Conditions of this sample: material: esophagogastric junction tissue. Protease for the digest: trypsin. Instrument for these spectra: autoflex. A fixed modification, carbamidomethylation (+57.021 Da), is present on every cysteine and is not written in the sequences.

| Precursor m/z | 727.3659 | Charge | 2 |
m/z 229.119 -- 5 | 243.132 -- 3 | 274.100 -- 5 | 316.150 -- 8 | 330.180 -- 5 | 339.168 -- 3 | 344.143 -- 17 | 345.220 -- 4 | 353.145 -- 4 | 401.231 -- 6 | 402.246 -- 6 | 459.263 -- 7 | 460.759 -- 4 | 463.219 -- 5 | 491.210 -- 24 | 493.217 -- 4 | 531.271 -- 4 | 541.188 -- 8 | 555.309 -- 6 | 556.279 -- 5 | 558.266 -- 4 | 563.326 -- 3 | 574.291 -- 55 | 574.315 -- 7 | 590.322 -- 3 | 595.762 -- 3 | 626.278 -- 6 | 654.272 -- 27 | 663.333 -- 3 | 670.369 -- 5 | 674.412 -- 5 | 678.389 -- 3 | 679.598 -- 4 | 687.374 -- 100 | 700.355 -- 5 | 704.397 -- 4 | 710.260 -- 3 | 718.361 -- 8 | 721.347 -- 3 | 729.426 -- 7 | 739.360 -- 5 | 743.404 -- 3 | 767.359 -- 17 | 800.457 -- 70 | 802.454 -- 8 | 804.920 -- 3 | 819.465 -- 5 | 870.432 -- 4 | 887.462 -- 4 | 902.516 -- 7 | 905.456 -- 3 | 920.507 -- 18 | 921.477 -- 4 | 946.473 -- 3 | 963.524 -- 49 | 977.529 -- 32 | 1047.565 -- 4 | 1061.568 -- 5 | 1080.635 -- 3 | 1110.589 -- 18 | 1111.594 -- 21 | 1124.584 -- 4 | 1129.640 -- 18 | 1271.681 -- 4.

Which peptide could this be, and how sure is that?
  DDIFYILN(+0.98)GNIR (confidence 99%)

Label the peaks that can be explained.
229.119 (int. DI) | 316.150 (a3) | 344.143 (b3) | 402.246 (y3) | 459.263 (y4) | 463.219 (a4) | 491.210 (b4) | 574.291 (y5) | 626.278 (a5) | 654.272 (b5) | 687.374 (y6) | 718.361 (prec-H2O++) | 739.360 (a6) | 767.359 (b6) | 800.457 (y7) | 963.524 (y8) | 1110.589 (y9) | 1111.594 (y9 isotope)

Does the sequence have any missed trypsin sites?
No, none.